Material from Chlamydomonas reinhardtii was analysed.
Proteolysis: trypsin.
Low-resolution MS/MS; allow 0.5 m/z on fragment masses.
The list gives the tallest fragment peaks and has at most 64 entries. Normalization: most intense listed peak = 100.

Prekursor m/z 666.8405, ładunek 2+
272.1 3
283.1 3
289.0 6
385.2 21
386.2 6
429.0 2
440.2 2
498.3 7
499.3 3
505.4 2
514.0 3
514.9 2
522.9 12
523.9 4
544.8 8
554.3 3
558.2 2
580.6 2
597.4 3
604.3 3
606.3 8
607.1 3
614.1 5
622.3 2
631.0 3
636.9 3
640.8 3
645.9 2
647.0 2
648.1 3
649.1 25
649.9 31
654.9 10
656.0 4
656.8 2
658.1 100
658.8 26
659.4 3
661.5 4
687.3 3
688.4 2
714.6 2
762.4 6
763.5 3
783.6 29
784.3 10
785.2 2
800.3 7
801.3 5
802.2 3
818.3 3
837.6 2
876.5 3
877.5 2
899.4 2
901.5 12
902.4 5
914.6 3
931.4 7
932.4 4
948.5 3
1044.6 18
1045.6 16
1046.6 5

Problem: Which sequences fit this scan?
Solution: QC(cam)PANTYLPLR
Probability correct: 0.99

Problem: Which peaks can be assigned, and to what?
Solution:
mz,ion
272.1,b2-NH3
289.0,b2
385.2,y3
440.2,b4-NH3
498.3,y4
499.3,y4 iso1
522.9,y9(2+)
554.3,b5-NH3
658.1,p-H2O(2+)
658.8,p-NH3(2+)
661.5,y5
762.4,y6
763.5,y6 iso1
818.3,b7-NH3
876.5,y7
931.4,b8-NH3
932.4,b8-NH3 iso1
948.5,b8
1044.6,y9

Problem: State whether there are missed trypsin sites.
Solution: It has none.

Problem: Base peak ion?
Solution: m/z 658.1 represents p-H2O(2+), namely the whole peptide after loss of water.